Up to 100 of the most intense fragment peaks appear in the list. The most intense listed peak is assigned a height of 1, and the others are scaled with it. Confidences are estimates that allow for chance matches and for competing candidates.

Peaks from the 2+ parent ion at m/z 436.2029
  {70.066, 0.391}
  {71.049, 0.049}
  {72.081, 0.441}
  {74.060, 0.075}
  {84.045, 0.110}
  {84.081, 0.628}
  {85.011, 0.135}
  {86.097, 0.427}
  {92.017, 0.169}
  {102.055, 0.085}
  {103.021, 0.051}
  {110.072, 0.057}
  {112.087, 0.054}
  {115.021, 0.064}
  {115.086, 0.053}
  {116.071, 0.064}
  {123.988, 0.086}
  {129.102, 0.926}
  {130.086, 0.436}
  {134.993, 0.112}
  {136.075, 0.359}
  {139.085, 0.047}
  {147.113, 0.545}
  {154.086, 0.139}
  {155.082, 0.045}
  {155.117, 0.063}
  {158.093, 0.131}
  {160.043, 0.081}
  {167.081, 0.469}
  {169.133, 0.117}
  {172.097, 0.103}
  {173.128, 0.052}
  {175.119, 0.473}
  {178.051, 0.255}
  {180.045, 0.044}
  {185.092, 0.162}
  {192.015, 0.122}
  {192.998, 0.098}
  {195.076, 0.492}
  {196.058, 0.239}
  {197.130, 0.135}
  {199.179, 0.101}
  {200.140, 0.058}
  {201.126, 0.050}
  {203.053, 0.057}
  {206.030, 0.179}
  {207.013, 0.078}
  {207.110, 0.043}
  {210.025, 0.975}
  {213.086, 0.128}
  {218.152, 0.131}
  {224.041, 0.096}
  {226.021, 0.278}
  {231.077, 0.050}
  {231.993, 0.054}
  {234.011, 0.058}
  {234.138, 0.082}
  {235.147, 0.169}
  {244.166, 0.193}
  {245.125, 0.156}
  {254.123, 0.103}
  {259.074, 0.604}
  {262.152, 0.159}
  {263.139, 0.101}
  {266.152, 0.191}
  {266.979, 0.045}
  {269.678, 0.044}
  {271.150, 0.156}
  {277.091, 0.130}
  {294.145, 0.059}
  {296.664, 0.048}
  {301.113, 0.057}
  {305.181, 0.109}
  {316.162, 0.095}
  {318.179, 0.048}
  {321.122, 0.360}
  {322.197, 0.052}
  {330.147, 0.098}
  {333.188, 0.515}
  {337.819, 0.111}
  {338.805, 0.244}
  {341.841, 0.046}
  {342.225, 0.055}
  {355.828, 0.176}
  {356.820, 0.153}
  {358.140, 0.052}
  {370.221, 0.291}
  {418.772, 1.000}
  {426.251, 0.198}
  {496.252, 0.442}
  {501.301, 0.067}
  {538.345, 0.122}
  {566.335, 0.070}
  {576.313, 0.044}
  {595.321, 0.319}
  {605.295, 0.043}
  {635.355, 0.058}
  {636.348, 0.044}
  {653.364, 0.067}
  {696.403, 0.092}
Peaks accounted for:
175.12  y1+ +R
262.15  y2+ +S
333.19  y3+ +A
496.25  y4+ +Y
595.32  y5+ +V
158.09  y1-NH3+
245.13  y2-NH3+
316.16  y3-NH3+
213.09  b2-CH4SO+
259.07  b2-H2O+
358.14  b3-H2O+
102.06  a1+
72.08  imm(V)
84.05  imm(E-H2O)
112.09  imm(R-NH3)
136.08  imm(Y)
Match: EM(ox)VYASR - 99%
Molecular formula: C36H58N10O13S | Theoretical neutral mass: 870.3906 Da | Precursor error: +0.8 ppm | Intensity explained: 23% | Protein match: SRC kinase signaling inhibitor 1 (Srcin1, Q9QWI6) | Taxon: Mus musculus | Observed mass: 870.391 Da
Apparently also in the isolation window: NRVPVSAK (2+), giving y1+ 147.11, y2+ 218.15, b2+ 271.15, y3+ 305.18, b3+ 370.22, y5+ 501.30, b5+ 566.34, b6+ 653.36

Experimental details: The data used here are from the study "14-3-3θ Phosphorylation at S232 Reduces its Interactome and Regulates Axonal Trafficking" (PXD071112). Species: Mus musculus. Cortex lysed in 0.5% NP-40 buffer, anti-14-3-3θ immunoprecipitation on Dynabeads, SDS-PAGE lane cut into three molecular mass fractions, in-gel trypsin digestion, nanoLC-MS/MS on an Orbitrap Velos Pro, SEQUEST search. Conditions of this sample: material: cerebral cortex; genotype: Cre control; sex: male; time: 3 months of age; extract: anti-14-3-3θ immunoprecipitation. The peptides result from digestion with trypsin. Fragmentation: HCD; instrument: LTQ Orbitrap Velos.